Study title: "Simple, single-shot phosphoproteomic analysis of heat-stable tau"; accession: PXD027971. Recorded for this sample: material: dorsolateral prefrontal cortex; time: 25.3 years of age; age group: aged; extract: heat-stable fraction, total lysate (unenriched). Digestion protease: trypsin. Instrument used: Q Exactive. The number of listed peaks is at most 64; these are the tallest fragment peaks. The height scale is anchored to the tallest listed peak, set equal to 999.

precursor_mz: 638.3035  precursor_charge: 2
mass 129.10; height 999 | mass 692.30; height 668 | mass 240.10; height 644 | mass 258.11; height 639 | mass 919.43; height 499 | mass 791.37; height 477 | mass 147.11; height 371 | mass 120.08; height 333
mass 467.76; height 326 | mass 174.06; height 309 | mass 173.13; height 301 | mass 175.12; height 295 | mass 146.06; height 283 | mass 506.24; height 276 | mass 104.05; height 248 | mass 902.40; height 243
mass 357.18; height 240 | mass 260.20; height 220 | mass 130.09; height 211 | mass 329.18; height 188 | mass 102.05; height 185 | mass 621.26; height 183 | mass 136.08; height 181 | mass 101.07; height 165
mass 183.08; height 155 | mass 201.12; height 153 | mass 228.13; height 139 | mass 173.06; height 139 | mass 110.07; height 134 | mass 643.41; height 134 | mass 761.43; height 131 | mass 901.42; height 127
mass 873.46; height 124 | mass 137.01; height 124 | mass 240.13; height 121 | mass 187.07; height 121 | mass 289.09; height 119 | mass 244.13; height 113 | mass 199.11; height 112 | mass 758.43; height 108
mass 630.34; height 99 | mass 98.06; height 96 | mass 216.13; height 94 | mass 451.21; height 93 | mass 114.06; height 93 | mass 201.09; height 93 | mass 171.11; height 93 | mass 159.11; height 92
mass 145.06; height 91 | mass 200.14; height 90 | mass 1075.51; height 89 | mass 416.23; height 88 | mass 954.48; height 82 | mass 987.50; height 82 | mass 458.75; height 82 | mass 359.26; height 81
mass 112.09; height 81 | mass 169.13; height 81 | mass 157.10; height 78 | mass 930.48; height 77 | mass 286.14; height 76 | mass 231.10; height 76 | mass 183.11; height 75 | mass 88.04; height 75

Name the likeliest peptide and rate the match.
[Acetyl]-MDGGDDGNLVIK, 90%

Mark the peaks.
129.10 is y1-H2O, 147.11 is y1, 174.06 is b1, 146.06 is a1, 104.05 is imm(M), 260.20 is y2, 130.09 is y1-NH3, 643.41 is y6, 873.46 is y8, 289.09 is b2, 758.43 is y7, 987.50 is y10, 359.26 is y3, 930.48 is y9, 88.04 is imm(D)

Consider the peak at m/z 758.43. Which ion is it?
The identity of the m/z 758.43 peak is y7: the last 7 residues (DGNLVIK), charge 1+.

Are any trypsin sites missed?
No missed sites.

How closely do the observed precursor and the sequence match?
Error in ppm: +8.8 (calculated m/z 638.2979).

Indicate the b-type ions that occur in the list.
b1 and b2.